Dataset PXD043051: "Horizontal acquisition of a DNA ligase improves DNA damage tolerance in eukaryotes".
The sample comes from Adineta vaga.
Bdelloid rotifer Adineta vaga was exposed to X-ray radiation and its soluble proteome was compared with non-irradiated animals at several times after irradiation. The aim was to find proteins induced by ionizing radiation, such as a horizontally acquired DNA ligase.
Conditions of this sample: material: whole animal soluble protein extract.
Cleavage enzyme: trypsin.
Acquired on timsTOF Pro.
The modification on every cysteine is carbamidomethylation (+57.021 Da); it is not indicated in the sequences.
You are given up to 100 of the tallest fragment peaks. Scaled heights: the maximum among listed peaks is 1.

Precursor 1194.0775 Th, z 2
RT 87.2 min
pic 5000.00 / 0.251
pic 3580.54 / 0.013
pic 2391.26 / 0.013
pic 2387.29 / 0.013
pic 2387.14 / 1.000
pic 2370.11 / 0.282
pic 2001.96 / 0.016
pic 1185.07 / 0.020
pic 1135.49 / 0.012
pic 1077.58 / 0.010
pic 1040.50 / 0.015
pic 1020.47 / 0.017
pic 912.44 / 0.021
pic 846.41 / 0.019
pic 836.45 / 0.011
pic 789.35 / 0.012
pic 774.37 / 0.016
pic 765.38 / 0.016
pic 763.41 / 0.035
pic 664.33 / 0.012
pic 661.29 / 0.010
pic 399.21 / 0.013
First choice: QWALCVFDDVIQFTGAHSHR [very likely, 90%]
Modifications: only the fixed ones
Formula: C107H155N31O30S
Measured neutral mass: 2386.140 Da
Ion assignments: y3 +SHR = 399.21, y6 +GAH = 664.33, y7 +T = 765.38, y8 +F = 912.44, y9 +Q = 1040.50, y17 = 2001.96, b9 = 1135.49, parent-H2O++ = 1185.07, parent = 2387.14